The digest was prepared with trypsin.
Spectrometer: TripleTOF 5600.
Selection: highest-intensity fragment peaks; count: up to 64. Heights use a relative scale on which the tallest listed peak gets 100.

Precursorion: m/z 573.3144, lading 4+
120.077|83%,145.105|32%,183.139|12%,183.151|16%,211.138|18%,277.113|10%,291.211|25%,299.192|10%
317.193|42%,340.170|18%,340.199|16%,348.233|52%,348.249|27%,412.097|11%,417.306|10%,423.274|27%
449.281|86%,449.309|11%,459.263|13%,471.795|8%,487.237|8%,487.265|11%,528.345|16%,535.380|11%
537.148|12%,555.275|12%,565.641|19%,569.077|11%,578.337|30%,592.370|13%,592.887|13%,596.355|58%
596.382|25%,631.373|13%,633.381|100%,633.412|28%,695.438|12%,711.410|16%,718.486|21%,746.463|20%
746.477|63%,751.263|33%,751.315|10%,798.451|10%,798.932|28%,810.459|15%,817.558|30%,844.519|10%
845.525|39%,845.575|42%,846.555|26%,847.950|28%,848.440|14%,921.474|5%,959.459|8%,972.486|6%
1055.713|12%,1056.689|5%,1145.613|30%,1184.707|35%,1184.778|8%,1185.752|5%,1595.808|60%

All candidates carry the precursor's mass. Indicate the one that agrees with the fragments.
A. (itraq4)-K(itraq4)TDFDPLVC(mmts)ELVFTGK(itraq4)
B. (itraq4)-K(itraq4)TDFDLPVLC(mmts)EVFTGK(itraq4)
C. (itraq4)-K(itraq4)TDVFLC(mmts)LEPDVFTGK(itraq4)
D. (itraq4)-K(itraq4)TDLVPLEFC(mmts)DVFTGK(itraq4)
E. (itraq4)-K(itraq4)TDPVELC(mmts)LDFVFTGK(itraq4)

Candidate D, (itraq4)-K(itraq4)TDLVPLEFC(mmts)DVFTGK(itraq4).

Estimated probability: 99%
Peak labels: 291.211 y1 | 317.193 b3^2+ | 348.233 y2 | 412.097 int FC(mmts)D | 417.306 b1 | 423.274 b5^2+ | 449.281 y3 | 471.795 b6^2+ | 528.345 b7^2+ | 578.337 y4-H2O | 596.355 y4 | 633.381 b3 | 746.463 b4 | 810.459 y6 | 845.525 b5 | 847.950 b12^2+ | 921.474 b13^2+ | 959.459 y7 | 1145.613 parent^2+ | 1184.707 b8 | 1595.808 b11